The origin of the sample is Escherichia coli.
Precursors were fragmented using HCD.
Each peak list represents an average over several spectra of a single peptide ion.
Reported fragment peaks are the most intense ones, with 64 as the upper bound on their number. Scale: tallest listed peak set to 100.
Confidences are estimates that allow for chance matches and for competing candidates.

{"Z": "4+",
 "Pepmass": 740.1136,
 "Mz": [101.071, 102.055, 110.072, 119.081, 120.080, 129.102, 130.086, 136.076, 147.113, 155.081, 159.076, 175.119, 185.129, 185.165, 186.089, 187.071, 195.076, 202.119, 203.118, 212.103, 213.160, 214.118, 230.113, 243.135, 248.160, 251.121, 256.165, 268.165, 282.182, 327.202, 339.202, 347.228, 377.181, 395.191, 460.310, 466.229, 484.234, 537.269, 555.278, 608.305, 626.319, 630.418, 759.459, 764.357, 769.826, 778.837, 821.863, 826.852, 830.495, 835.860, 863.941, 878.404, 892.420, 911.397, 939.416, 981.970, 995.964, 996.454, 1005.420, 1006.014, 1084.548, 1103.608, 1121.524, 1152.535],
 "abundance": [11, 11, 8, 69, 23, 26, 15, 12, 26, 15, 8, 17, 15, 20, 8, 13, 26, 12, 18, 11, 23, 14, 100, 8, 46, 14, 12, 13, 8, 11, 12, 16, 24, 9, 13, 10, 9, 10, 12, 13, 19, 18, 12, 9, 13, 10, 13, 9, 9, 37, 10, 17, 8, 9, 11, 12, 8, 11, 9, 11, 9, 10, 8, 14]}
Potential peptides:
1) TQFMGPEGVANVSLSNIAGESAEGLLVTK with a potassium ion in place of a proton (+37.956 Da) (unlocalised) [0.90]
Protein match: Leu/Ile/Val-binding protein (livJ, P0AD96)
Interpreted peaks:
101.071,imm(Q)
102.055,imm(E)
120.080,imm(F)
129.102,y1-H2O
130.086,y1-NH3
147.113,y1
202.119,a2
212.103,b2-H2O
230.113,b2
248.160,y2
347.228,y3
377.181,b3
460.310,y4
630.418,y6
759.459,y7
830.495,y8
863.941,y17(2+)
1006.014,y20(2+)